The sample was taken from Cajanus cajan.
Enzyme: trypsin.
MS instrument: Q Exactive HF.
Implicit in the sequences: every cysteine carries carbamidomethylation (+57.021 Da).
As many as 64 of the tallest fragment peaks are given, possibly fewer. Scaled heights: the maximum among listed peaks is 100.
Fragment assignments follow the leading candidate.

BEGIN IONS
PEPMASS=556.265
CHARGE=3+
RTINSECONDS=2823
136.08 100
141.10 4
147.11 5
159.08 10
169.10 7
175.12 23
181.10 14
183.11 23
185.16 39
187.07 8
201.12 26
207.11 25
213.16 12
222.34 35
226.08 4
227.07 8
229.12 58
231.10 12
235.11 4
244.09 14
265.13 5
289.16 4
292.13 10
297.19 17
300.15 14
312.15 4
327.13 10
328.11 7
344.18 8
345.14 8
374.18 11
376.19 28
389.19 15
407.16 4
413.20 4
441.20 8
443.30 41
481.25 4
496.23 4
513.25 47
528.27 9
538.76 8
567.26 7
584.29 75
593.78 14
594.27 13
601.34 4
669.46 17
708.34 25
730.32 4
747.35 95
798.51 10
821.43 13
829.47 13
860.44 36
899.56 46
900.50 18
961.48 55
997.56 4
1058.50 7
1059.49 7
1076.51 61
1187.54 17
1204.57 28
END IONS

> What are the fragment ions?
136.08 = imm Y; 159.08 = int DA-CO; 175.12 = y1; 187.07 = int DA; 201.12 = a2; 207.11 = int AY-CO; 229.12 = b2; 235.11 = int AY; 244.09 = int QD; 289.16 = y2; 292.13 = int YQ; 300.15 = b3; 327.13 = int QDT-H2O; 345.14 = int QDT; 374.18 = y6²⁺; 376.19 = y3; 407.16 = int YQD; 481.25 = y8²⁺; 496.23 = y4-NH3; 513.25 = y4; 538.76 = y9²⁺; 567.26 = y5-NH3; 584.29 = y5; 593.78 = y10-H2O²⁺; 594.27 = y10-NH3²⁺; 730.32 = y6-NH3; 747.35 = y6; 860.44 = y7; 961.48 = y8; 1058.50 = y9-H2O; 1059.49 = y9-NH3; 1076.51 = y9; 1187.54 = y10-NH3; 1204.57 = y10

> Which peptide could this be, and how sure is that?
IDAYQDTLYAHSNR (confidence 99%)
Likely also present: IVTEILPAKK/2 at m/z 556.36, with 147.11 = y1; 213.16 = b2; 443.30 = y4; 669.46 = y6; 798.51 = y7; 899.56 = y8